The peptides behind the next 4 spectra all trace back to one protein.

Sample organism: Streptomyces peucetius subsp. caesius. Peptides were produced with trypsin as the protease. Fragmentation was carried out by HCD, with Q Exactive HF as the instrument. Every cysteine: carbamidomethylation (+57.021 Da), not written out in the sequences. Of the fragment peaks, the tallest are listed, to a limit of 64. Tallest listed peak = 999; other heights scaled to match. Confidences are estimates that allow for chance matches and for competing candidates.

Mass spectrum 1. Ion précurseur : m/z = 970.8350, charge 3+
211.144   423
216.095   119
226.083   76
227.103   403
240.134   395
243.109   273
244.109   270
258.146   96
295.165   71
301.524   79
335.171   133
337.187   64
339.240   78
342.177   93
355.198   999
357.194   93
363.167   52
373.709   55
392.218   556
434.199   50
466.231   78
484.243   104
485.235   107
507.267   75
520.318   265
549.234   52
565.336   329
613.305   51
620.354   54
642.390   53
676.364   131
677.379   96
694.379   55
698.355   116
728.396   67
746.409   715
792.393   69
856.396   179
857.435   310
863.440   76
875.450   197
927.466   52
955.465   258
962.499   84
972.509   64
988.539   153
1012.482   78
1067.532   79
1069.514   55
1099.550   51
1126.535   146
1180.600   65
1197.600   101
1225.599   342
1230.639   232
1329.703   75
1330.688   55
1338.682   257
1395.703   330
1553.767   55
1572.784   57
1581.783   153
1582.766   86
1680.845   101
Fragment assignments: internal PI = 211.14 | b(3) = 216.10 | internal EP = 227.10 | internal EK-H2O = 240.13 | internal NQ = 243.11 | internal GW = 244.11 | internal EK = 258.15 | y(2) = 295.17 | a(4) = 335.17 | internal PEK-H2O = 337.19 | internal KPI = 339.24 | internal VNQ = 342.18 | internal PEK = 355.20 | internal IGW = 357.19 | b(4) = 363.17 | y(6)^2+ = 373.71 | y(3) = 392.22 | b(5) = 434.20 | internal EPEK = 484.24 | internal NQIE = 485.24 | y(4) = 520.32 | b(6) = 549.23 | internal PEKPI = 565.34 | b(14)^2+ = 613.31 | b(16)^2+ = 698.36 | y(6)-H2O = 728.40 | y(6) = 746.41 | b(9) = 856.40 | y(7)-H2O = 857.44 | y(7) = 875.45 | a(10) = 927.47 | b(10) = 955.47 | y(8) = 988.54 | b(11) = 1012.48 | b(12) = 1069.51 | y(9)-NH3 = 1099.55 | b(13) = 1126.54 | a(14) = 1197.60 | b(14) = 1225.60 | y(10) = 1230.64 | y(11) = 1329.70 | b(15) = 1338.68 | b(16) = 1395.70 | y(13) = 1572.78 | b(17) = 1581.78 | b(18) = 1680.85
Proposed sequence: SAGFADAVHVGGGVIGWVNQIEPEKPIY (confident, 99%)

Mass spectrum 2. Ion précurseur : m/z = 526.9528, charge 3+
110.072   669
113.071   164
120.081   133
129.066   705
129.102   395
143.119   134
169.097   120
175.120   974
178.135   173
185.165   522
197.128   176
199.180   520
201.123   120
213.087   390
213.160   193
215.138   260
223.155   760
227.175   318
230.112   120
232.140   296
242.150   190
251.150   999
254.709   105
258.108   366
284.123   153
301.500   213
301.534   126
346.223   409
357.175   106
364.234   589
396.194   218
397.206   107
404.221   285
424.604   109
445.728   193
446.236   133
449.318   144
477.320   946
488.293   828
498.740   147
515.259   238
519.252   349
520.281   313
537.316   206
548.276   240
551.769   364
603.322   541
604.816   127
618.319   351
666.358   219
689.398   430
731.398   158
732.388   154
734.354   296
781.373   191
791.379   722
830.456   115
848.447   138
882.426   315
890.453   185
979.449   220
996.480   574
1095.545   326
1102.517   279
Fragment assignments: imm. H = 110.07 | y(1) = 175.12 | internal LI-CO = 199.18 | internal PD = 213.09 | a(2) = 223.16 | internal LI = 227.18 | b(2) = 251.15 | b(3)-H2O = 346.22 | b(3) = 364.23 | y(7)^2+ = 396.19 | y(8)^2+ = 445.73 | b(4) = 477.32 | y(4) = 488.29 | y(10)^2+ = 551.77 | y(5) = 603.32 | b(6) = 689.40 | y(6) = 734.35 | y(7) = 791.38 | y(8) = 890.45 | y(10) = 1102.52
Proposed sequence: HLIIPDVGMDGQKR (confident, 99%)

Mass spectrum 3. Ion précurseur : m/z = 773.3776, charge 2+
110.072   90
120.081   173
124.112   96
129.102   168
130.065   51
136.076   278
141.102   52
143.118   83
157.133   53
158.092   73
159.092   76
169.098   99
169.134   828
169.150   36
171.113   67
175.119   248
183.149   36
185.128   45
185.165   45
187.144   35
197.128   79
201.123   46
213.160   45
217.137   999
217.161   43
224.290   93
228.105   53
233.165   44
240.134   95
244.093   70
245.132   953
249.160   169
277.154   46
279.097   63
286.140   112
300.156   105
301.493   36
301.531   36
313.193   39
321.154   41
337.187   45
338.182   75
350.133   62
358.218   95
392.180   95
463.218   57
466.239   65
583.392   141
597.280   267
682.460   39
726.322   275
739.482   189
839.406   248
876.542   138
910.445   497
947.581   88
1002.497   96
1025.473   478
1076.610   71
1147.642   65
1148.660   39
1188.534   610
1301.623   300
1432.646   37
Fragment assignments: imm. Y = 136.08 | internal AL-CO = 157.13 | y(1)-NH3 = 158.09 | y(1) = 175.12 | internal AL = 185.13 | a(2) = 217.14 | b(2) = 245.13 | internal IY-CO = 249.16 | internal IY = 277.15 | internal YD = 279.10 | internal DAL = 300.16 | y(2)-NH3 = 321.15 | y(2) = 338.18 | internal YDA = 350.13 | b(3) = 358.22 | internal IYD = 392.18 | internal IYDA = 463.22 | y(3) = 466.24 | y(4) = 597.28 | y(5) = 726.32 | y(6) = 839.41 | y(7) = 910.45 | y(8) = 1025.47 | y(9) = 1188.53 | y(10) = 1301.62 | y(11) = 1432.65
Proposed sequence: LMIYDALEMQYR (confident, 99%)

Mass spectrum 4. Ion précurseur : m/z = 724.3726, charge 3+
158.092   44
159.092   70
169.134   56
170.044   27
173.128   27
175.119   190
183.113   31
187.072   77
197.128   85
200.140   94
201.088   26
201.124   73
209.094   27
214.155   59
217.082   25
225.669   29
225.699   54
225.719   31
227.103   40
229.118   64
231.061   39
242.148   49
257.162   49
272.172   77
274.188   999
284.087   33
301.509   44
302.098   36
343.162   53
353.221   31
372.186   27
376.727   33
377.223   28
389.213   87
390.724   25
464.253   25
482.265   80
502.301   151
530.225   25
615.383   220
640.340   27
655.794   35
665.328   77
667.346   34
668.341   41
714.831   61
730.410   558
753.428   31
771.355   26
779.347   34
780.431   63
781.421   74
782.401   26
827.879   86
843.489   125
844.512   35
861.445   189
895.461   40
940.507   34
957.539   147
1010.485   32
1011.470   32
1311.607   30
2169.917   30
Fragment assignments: y(1)-NH3 = 158.09 | imm. W = 159.09 | y(1) = 175.12 | internal GE = 187.07 | internal ID-CO = 201.12 | a(2) = 214.16 | internal ID = 229.12 | internal DD = 231.06 | b(2) = 242.15 | y(2)-NH3 = 257.16 | y(2) = 274.19 | internal DGE-H2O = 284.09 | internal DGE = 302.10 | internal NID = 343.16 | b(3)-NH3 = 353.22 | y(3)-NH3 = 372.19 | y(3) = 389.21 | b(6)-H2O^2+ = 390.72 | b(4)-NH3 = 482.27 | y(4) = 502.30 | internal WIDD = 530.23 | y(5) = 615.38 | b(11)-H2O^2+ = 655.79 | b(5)-H2O = 667.35 | b(5)-NH3 = 668.34 | y(6) = 730.41 | b(6)-H2O = 780.43 | b(6)-NH3 = 781.42 | y(7) = 843.49 | b(7)-H2O = 895.46 | y(8)-NH3 = 940.51 | y(8) = 957.54 | b(8)-H2O = 1010.49 | b(8)-NH3 = 1011.47 | b(11)-NH3 = 1311.61
Proposed sequence: QLKEWIDDGENIDIIDVR (confident, 99%)

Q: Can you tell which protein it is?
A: Adenylyltransferase/sulfurtransferase MoeZ (moeZ, A0ABY6IB72).

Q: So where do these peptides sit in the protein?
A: HLIIPDVGMDGQKR (24-37), LMIYDALEMQYR (233-244), QLKEWIDDGENIDIIDVR (293-310), SAGFADAVHVGGGVIGWVNQIEPEKPIY (365-392).

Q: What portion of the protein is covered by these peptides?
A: Coverage = 72/392 residues = 18%.